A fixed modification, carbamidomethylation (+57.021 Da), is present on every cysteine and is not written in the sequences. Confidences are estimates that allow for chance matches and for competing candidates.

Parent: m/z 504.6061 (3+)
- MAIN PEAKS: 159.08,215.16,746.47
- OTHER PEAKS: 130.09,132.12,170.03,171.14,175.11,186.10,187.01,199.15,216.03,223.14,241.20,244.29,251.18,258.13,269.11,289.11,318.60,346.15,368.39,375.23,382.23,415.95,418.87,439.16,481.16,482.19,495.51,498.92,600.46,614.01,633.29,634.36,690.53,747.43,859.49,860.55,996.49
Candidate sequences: {"WVVMHLIEELSR": "99%"}
Modified residues: none
Bonds covered: 6 of 11
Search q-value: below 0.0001
Residues whose order the peaks leave open: W1-M4, L10-S11
Peak labels:
y(1)	175.11
y(3)	375.23
y(5)	633.29
y(6)	746.47
y(7)	859.49
y(8)	996.49
a(2)	258.13
imm. W	159.08
y(5) iso1	634.36
y(6) iso1	747.43
y(7) iso1	860.55

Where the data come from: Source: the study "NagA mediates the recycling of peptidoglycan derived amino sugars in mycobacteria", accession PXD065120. The biological source of the sample is Mycolicibacterium smegmatis. Conditions of this sample: material: whole cells; medium: Middlebrook 7H9; time: mid-exponential phase (OD600 0.8); genotype: wild type. Peptides were generated by digestion with trypsin. The mass spectrometer was Orbitrap Fusion. Fragment m/z values are accurate only to about 0.5.